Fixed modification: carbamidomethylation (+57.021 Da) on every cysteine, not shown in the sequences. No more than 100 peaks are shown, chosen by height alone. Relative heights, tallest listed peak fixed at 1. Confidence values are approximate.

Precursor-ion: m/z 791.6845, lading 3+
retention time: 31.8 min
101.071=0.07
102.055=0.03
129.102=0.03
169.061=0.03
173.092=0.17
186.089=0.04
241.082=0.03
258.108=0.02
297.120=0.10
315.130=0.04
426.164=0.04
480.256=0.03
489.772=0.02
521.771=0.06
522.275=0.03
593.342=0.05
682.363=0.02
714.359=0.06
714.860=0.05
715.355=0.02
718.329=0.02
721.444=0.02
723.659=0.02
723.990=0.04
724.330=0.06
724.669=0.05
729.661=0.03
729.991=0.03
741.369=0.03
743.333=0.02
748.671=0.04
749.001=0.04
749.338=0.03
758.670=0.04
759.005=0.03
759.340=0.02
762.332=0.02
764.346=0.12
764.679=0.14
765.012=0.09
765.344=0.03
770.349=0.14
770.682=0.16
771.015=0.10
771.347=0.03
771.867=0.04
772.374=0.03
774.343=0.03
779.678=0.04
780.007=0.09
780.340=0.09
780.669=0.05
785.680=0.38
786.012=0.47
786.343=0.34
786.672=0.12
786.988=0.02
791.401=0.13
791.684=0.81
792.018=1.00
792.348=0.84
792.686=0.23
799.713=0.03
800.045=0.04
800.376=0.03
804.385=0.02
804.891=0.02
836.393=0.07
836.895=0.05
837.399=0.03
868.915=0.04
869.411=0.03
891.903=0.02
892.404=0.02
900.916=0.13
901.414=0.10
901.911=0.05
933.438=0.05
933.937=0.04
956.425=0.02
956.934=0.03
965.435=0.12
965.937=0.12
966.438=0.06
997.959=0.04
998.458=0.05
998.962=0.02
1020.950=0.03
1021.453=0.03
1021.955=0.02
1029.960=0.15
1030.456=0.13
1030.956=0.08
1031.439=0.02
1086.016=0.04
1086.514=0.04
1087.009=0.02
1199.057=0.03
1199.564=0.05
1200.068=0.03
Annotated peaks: immonium Q (101.071); a1 (102.055); b2-H2O (169.061); internal GQ (186.089); internal QE (258.108); b3-H2O (297.120); b3 (315.130); b4-H2O (426.164); y4 (480.256); y9-CH4SO++ (489.772); y9++ (521.771); y9++ isotope (522.275); y5 (593.342); y12-CH4SO++ (682.363); y12++ (714.359); y12++ isotope (714.860); y12++ 2nd isotope (715.355); y6 (721.444); y18+++ (729.661); y18+++ isotope (729.991); y19+++ (748.671); y19+++ isotope (749.001); y19+++ 2nd isotope (749.338); precursor-CH4SO+++ (770.349); precursor-CH4SO+++ isotope (770.682); precursor-CH4SO+++ 2nd isotope (771.015); precursor-CH4SO+++ 3rd isotope (771.347); y13++ (771.867); y13++ isotope (772.374); precursor-H2O+++ (785.680); precursor-H2O+++ isotope (786.012); precursor-H2O+++ 2nd isotope (786.343); precursor-H2O+++ 3rd isotope (786.672); precursor+++ (791.684); precursor+++ isotope (792.018); precursor+++ 2nd isotope (792.348); precursor+++ 3rd isotope (792.686); y14++ (836.393); y14++ isotope (836.895); y14++ 2nd isotope (837.399); y15-CH4SO++ (868.915); y15-CH4SO++ isotope (869.411); y15-H2O++ (891.903); y15-H2O++ isotope (892.404); y15++ (900.916); y15++ isotope (901.414); y15++ 2nd isotope (901.911); y16-CH4SO++ (933.438); y16-CH4SO++ isotope (933.937); y16-H2O++ (956.425); y16-H2O++ isotope (956.934); y16++ (965.435); y16++ isotope (965.937); y16++ 2nd isotope (966.438); y17-CH4SO++ (997.959); y17-CH4SO++ isotope (998.458); y17-CH4SO++ 2nd isotope (998.962); y17-H2O++ (1020.950); y17-H2O++ isotope (1021.453); y17-H2O++ 2nd isotope (1021.955); y17++ (1029.960); y17++ isotope (1030.456); y17++ 2nd isotope (1030.956)
Peptide candidates:
* EGQEEEEDNRDSSM[+15.9949]KLSFRA, very strong, 99%
Mods: oxidation on M14
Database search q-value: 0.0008
Source protein: Chromogranin-A (CHGA, P10645)
Species: Homo sapiens

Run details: Derived from Homo sapiens. Conditions of this sample: genotype: wild type. The analysis was done without digesting the sample with a protease. Tandem mass spectra were obtained on Orbitrap Exploris 480.